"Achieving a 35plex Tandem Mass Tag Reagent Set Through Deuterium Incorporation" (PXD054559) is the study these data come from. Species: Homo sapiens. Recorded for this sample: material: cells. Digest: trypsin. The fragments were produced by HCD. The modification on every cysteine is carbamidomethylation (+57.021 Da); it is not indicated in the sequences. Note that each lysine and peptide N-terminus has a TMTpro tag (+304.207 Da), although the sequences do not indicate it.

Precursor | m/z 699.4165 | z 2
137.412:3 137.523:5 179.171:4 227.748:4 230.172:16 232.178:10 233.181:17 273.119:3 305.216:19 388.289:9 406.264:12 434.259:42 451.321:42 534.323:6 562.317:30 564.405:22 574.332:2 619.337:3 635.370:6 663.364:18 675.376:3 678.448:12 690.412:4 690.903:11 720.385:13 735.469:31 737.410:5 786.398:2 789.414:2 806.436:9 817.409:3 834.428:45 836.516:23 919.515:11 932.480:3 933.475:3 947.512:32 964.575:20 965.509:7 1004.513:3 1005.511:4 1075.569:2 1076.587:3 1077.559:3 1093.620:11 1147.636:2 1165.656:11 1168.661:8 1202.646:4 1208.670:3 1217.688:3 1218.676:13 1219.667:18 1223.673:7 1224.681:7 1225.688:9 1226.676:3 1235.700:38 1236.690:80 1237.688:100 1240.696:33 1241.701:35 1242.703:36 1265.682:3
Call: EQTGNLK
Assignment confidence: very high
Other possibilities: n/a
Modified residues: only the fixed ones
Elemental formula: C48[13C]14H106N12[15N]4O19
Mass error: +0.9 ppm
Explained intensity: 43%
Bonds covered: 6 of 6
Organism: Homo sapiens
Neutral mass: 1396.818 Da
Ions assigned: 451.321 [y1]; 564.405 [y2]; 678.448 [y3]; 735.469 [y4]; 836.516 [y5]; 964.575 [y6]; 434.259 [b1]; 562.317 [b2]; 663.364 [b3]; 720.385 [b4]; 834.428 [b5]; 947.512 [b6]; 817.409 [b5-NH3]; 406.264 [a1]; 534.323 [a2]; 635.370 [a3]; 806.436 [a5]; 919.515 [a6]; 690.412 [prec-H2O++]; 690.903 [prec-NH3++]; 273.119 [int TGN]; 305.216 [intact tag]